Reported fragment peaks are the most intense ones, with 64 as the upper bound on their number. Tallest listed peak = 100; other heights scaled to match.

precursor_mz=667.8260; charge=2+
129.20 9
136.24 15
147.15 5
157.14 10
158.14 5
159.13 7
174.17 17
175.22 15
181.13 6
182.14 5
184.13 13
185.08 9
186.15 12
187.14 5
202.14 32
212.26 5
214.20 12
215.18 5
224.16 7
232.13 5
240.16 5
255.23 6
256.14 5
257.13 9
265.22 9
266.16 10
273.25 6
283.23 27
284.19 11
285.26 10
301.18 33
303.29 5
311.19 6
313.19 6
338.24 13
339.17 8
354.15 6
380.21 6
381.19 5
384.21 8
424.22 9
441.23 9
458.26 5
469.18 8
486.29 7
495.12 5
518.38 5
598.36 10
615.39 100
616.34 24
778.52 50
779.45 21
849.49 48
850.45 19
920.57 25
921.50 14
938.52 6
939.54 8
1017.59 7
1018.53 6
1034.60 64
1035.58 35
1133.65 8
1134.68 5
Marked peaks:
- imm. Y, 136.24
- y_1-H2O, 157.14
- a_2, 174.17
- y_1, 175.22
- b_2-H2O, 184.13
- b_2, 202.14
- y_2-H2O, 214.20
- y_2, 232.13
- a_3, 273.25
- b_3-H2O, 283.23
- b_3, 301.18
- y_3, 303.29
- a_5, 458.26
- b_5-NH3, 469.18
- b_5, 486.29
- y_5, 518.38
- y_6-NH3, 598.36
- y_6, 615.39
- y_6 iso1, 616.34
- y_7, 778.52
- y_7 iso1, 779.45
- y_8, 849.49
- y_8 iso1, 850.45
- y_9, 920.57
- y_9 iso1, 921.50
- y_10-NH3, 1017.59
- y_10-NH3 iso1, 1018.53
- y_10, 1034.60
- y_10 iso1, 1035.58
- y_11, 1133.65
- y_11 iso1, 1134.68
Hits: {"NSVNAAYPSQAGR": "firm"}
PTMs: none
Theoretical neutral mass: 1333.6375 Da
Precursor mass error: -0.0 ppm
Explained intensity: 73%
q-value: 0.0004
Taxon: Apis mellifera
Neutral mass: 1333.637 Da
Peptide ends: one end was not made by the enzyme
Residues whose order the peaks leave open: N1-S2, S9-Q10

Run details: The sample was sourced from Apis mellifera. The sample: material: hemocytes; extract: cell-surface tryptic shaving peptides. The peptides come from proteins digested with trypsin. Instrument and fragmentation method: Orbitrap Exploris 240, HCD. Fragment tolerance: 0.5 m/z.